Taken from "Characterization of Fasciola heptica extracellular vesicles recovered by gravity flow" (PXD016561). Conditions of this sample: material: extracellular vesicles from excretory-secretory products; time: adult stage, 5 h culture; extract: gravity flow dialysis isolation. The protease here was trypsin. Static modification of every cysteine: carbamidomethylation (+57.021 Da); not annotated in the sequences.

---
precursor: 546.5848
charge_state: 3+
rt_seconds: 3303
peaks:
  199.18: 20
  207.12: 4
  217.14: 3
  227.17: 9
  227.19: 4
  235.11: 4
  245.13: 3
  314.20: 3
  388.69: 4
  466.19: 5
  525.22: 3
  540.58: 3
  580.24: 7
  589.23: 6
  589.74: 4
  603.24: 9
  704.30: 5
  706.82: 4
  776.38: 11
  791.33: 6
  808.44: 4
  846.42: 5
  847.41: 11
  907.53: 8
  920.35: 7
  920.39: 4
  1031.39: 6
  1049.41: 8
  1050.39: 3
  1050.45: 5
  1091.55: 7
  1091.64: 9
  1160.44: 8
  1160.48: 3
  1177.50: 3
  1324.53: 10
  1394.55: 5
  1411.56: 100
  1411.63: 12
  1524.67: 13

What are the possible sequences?
LISFQEESTHCMR (confidence 99%)

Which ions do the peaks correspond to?
a2: 199.18
b2: 227.17
internal-SF: 235.11
b3: 314.20
y3: 466.19
precursor-H2O³⁺: 540.58
y9-H2O²⁺: 580.24
y5: 704.30
y6: 791.33
b7: 847.41
y8-H2O: 1031.39
y8: 1049.41
y9-NH3: 1160.44
y10: 1324.53
y11-NH3: 1394.55
y11: 1411.56
y12: 1524.67

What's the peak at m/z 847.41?
m/z 847.41 corresponds to b7, i.e. the first 7 residues (LISFQEE), charge 1+.

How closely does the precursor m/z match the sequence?
m/z (calc) = 546.5852; error = -0.7 ppm.

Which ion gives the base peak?
The peak at m/z 1411.56 comes from y11, that is, the last 11 residues (SFQEESTHCMR), charge 1+.